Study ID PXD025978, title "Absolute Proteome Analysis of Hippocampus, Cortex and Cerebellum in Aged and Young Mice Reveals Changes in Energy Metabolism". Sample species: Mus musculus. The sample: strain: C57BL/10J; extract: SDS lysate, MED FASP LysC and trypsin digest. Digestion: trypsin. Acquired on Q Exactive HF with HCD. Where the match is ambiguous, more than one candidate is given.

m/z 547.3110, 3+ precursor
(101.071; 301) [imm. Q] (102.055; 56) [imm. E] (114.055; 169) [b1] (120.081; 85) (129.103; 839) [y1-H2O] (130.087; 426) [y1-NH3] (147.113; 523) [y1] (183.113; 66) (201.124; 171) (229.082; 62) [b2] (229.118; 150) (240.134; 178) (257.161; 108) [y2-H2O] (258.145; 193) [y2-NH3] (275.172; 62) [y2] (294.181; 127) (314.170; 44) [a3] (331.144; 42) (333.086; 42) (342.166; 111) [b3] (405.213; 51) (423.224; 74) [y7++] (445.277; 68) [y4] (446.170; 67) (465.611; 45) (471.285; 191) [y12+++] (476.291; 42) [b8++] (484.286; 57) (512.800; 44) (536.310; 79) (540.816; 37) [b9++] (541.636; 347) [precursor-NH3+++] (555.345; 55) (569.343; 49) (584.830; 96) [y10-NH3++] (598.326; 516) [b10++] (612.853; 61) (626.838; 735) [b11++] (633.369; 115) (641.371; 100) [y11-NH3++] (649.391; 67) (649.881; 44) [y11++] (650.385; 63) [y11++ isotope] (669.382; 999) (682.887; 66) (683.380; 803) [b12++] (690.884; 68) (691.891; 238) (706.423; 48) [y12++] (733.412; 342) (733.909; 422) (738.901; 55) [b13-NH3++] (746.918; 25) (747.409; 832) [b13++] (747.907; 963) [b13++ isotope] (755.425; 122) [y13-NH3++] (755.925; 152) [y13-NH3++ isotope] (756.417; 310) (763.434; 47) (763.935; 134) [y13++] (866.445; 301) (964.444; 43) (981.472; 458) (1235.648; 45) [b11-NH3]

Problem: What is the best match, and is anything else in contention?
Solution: [Acetyl]-ADLIARLREDGIQK (prob. 99%)
Another precursor seems to contribute: IDCNLLEFK/2 at m/z 547.78, with b2 229.118, y2 294.181, b4 446.170, y4 536.310, y5 649.391, y6 763.434, y7 866.445, y8 981.472